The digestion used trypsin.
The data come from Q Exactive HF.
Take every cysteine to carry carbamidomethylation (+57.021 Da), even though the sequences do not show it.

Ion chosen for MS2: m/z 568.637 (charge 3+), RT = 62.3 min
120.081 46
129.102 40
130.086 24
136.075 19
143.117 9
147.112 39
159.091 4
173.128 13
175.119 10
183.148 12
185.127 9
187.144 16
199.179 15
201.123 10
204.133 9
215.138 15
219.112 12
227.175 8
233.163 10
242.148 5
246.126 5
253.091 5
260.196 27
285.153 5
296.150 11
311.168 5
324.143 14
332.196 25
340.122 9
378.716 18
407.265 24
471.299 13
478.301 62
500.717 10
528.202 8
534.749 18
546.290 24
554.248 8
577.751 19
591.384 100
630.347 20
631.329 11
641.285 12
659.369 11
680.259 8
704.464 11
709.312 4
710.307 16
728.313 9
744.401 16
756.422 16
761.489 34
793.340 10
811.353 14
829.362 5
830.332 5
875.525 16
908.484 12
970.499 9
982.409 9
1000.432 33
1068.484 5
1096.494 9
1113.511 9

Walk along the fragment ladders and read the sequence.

The precursor ion at m/z 568.637 carries charge 3+, so its neutral mass is 1702.889 Da.

Stepping through the y ions from the C-terminus, beginning from water plus a proton (19.018):
y1 147.112: +128.094 = K
y2 260.196: +113.084 = L/I
y3 407.265: +147.069 = F
y4 478.301: +71.036 = A
y5 591.384: +113.083 = L/I
y6 704.464: +113.080 = L/I
y7 761.489: +57.025 = G
y8 875.525: +114.036 = N
What remains between the final y ion and the whole peptide (MH+)? 828.37 = a gap that this step does not resolve

In the b series, reading runs from the N-terminus and begins at a proton (1.007):
b2 215.138: +214.131 = a gap consistent with L/I + T
b 554.248: +339.110 = a gap that this step does not resolve
b 641.285: +87.037 = S
b 728.313: +87.028 = S
b 829.362: +101.049 = T
b 1000.432: +171.070 = a gap consistent with G + N
b 1113.511: +113.079 = L/I

Together the steps give {214.131}{339.110}SSTNGLLAFLK, with each open stretch written as its mass. L is written for L/I.

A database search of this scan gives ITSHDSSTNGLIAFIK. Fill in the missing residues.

214.131 = IT (calculated 214.132)
339.110 = SHD (calculated 339.118)
Total: 1702.889 Da calculated, 1702.889 Da from the precursor.

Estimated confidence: very high, 99%
Ion assignments: 120.081 = immonium F, 129.102 = y1-18, 130.086 = y1-17, 147.112 = y1, 185.127 = int. IA, 187.144 = a2, 199.179 = int. LI-28, 204.133 = y3(2+), 215.138 = b2, 219.112 = int. AF, 227.175 = int. LI, 253.091 = int. HD, 260.196 = y2, 285.153 = int. NGL, 332.196 = int. IAF, 340.122 = int. SHD, 407.265 = y3, 478.301 = y4, 500.717 = b10(2+), 554.248 = b5, 591.384 = y5, 641.285 = b6, 704.464 = y6, 710.307 = b7-18, 728.313 = b7, 761.489 = y7, 811.353 = b8-18, 829.362 = b8, 875.525 = y8, 982.409 = b10-18, 1000.432 = b10, 1096.494 = b11-17, 1113.511 = b11